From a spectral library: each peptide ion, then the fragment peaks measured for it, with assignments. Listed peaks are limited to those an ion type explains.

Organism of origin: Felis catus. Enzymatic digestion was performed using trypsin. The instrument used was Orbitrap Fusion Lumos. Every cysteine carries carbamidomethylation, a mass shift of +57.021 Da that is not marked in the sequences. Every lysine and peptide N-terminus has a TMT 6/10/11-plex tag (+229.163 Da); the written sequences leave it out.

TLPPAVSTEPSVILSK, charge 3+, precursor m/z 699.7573
102.055(19) <Imm-E>, 230.170(71) <cleaved tag>, 266.149(26) <PPA internal>, 376.275(100) <y1>, 444.301(38) <b2>, 463.307(80) <y2>, 576.390(64) <y3>, 689.472(37) <y4>, 709.443(81) <b5>, 808.510(27) <b6>
895.546(14) <b7>, 972.625(31) <y7>, 1125.635(29) <b9>
P(correct): 0.99

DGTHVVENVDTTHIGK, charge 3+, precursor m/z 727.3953
110.071(45) <Imm-H>, 230.169(100) <cleaved tag>, 320.664(73) <b4²⁺>, 342.224(39) <y4²⁺>, 370.200(43) <b5²⁺>, 376.275(49) <y1>, 433.296(90) <y2>, 541.276(66) <b8²⁺>, 546.382(76) <y3>, 640.325(59) <b4>
739.392(46) <b5>, 784.484(49) <y5>, 1000.556(49) <y7>
P(correct): 0.99

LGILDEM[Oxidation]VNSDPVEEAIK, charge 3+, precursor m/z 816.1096
102.055(15) <Imm-E>, 230.169(49) <cleaved tag>, 259.092(8) <EE internal>, 315.260(15) <a1>, 326.170(19) <PVE internal>, 343.254(13) <b1>, 376.275(100) <y1>, 455.211(11) <PVEE internal>, 489.359(33) <y2>, 513.360(21) <b3>
560.395(41) <y3>, 626.443(32) <b4>, 689.439(34) <y4>, 741.468(39) <b5>, 800.469(14) <y5-H2O>, 818.479(42) <y5>, 842.511(13) <a6>, 870.510(46) <b6>, 953.551(14) <b7-CH4SO>, 1014.600(40) <y7>
1017.547(43) <b7>, 1368.721(11) <b11-CH4SO>, 1432.711(19) <b11>
P(correct): 0.99

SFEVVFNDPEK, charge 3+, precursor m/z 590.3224
102.055(7) <Imm-E>, 120.080(64) <Imm-F>, 213.086(5) <DP internal>, 230.170(52) <cleaved tag>, 262.118(7) <FN internal>, 301.689(25) <y3²⁺>, 376.275(100) <y1>, 377.146(7) <FND internal>, 464.268(6) <b2>, 487.307(8) <y2-H2O>
505.317(20) <y2>, 593.312(45) <b3>, 602.370(64) <y3>, 664.387(9) <a4>, 692.380(58) <b4>, 717.392(6) <y4>, 763.450(5) <a5>, 791.448(49) <b5>, 831.435(5) <y5>, 938.509(6) <b6>
1167.585(7) <b8>
P(correct): 0.99